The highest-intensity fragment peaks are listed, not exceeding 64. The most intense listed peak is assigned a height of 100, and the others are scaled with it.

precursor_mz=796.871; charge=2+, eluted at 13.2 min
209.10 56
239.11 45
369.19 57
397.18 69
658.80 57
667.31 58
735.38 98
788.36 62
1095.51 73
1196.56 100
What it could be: {"TSAHTSTGDGTAMVTR": 0.90}
PTMs: none | Organism: Mus musculus | Cleavage: one end was not made by the enzyme
Assignments: 735.38 y(7); 1095.51 y(11); 1196.56 y(12) +T; 667.31 y(13)^2+ +H; 397.18 b(4); 658.80 y(13)-NH3^2+; 369.19 a(4); 788.36 precursor-NH3^2+; 209.10 int(AH); 239.11 int(HT)

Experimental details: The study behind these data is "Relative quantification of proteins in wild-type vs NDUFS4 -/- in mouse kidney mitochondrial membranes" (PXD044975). Source species: Mus musculus. Sample details: material: kidney mitochondrial membranes; genotype: wild type; health: healthy; time: age 4-5 weeks. Digestion protease: trypsin. For these measurements the instrument was Q Exactive HF and fragmentation was done by HCD.